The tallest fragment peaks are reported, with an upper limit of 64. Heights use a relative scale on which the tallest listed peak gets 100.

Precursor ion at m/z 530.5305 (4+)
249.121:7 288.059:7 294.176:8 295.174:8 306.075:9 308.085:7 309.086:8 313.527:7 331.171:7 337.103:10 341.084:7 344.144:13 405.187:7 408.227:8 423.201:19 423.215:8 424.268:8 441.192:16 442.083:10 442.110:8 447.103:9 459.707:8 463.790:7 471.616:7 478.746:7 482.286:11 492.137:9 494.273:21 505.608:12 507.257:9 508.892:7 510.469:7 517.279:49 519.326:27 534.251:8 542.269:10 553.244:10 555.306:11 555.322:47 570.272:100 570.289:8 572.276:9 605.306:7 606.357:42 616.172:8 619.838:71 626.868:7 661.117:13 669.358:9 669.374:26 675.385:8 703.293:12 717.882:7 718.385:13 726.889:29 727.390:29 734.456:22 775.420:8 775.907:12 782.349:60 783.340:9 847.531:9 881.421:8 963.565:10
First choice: KMYFPDVEFDIKSPKFK (99%)
PTMs: none | Elemental formula: C102H151N21O26S | Error: +3.3 ppm | Bond coverage: 11 of 16
Peak assignments: b4 (570.27), y10^2 (619.84), b6 (782.35), y13^3 (517.28), y9^2 (555.32), y5 (606.36), y12^2+i (727.39), y12^2 (726.89), y4 (519.33), y11^2 (669.37), y6 (734.46), b3 (423.20), int. PDVE (441.19), y12-17^2 (718.39), int. DVE (344.14), int. PDVEFD (703.29), b4-17 (553.24), y7 (847.53), y13^2 (775.42), y7^2 (424.27), b13^3 (534.25), b7 (881.42), y2 (294.18), y5-17^2 (295.17), y12-18^2 (717.88), b3-18 (405.19)

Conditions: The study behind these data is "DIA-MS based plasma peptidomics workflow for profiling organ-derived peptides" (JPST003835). The sample was obtained from Mus musculus. The sample: material: kidney; extract: endogenous peptide extract. The experiment did not involve protease digestion of the sample. The experiment used timsTOF HT as its mass spectrometer.